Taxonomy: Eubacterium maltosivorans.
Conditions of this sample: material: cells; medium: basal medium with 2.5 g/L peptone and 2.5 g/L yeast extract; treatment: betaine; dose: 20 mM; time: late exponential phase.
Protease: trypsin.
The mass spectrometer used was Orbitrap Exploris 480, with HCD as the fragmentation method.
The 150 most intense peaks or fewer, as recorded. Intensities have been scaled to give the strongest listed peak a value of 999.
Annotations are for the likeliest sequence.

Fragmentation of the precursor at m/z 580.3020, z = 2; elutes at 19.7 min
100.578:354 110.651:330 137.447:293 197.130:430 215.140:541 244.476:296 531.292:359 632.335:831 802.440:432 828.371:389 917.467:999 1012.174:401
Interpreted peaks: 531.292 is y4, 632.335 is y5 +T, 802.440 is y7 +GL, 917.467 is y8 +D, 215.140 is a2
Top candidate: EIDGLTIENR, very likely, 90%
Modified residues: none
Chemical formula: C48H82N14O19
Calculated monoisotopic mass: 1158.5881 Da
Precursor mass error: +1.2 ppm
Backbone bonds with an ion: 4 of 9
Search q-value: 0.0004
Source protein: Isocitrate/isopropylmalate dehydrogenase family protein (CPZ25_000985, A0A4P9C3U4)
Location: 84-93
Protein's organism: Eubacterium maltosivorans
Measured neutral mass: 1158.589 Da